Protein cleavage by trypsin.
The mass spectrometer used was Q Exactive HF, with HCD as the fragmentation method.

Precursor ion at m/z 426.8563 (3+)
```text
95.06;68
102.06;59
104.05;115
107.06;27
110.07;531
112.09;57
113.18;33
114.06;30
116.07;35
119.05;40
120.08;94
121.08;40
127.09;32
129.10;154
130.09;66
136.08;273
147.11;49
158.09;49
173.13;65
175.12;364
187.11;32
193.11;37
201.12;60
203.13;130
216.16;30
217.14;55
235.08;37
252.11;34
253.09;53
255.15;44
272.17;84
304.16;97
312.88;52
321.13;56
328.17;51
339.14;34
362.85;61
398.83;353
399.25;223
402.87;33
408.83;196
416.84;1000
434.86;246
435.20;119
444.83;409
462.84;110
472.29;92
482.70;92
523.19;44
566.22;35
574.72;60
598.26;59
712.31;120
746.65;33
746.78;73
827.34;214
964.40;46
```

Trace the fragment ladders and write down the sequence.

The neutral mass is 1277.547 Da for the 3+ precursor at m/z 426.8563.

The y-ion series, read from the C-terminus, with a start of 19.018 (water plus a proton):
y1 175.12: +156.10 = R
y2 304.16: +129.04 = E
y3 435.20: +131.04 = M
y4 598.26: +163.06 = Y
y5 712.31: +114.05 = N
y6 827.34: +115.03 = D
y7 964.40: +137.06 = H
Step from the last y ion to MH+: 314.15 = a gap that may be K + W, or Q + W (this step gives no order)

What the steps support is [gap 314.15]HDNYMER; they leave the rest open.

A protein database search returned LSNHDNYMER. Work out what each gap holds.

LSN weighs 314.159, for the gap of 314.15.
Its calculated mass is 1277.546 Da, and the precursor gives 1277.547.

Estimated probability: 99%
Marked peaks: 102.06 immonium E; 104.05 immonium M; 110.07 immonium H; 112.09 immonium R-NH3; 136.08 immonium Y; 158.09 y(1)-NH3; 173.13 a(2); 175.12 y(1); 201.12 b(2); 304.16 y(2); 321.13 int. SNH-H2O; 339.14 int. SNH; 435.20 y(3); 482.70 y(7)(2+); 574.72 y(9)-NH3(2+); 598.26 y(4); 712.31 y(5); 827.34 y(6); 964.40 y(7)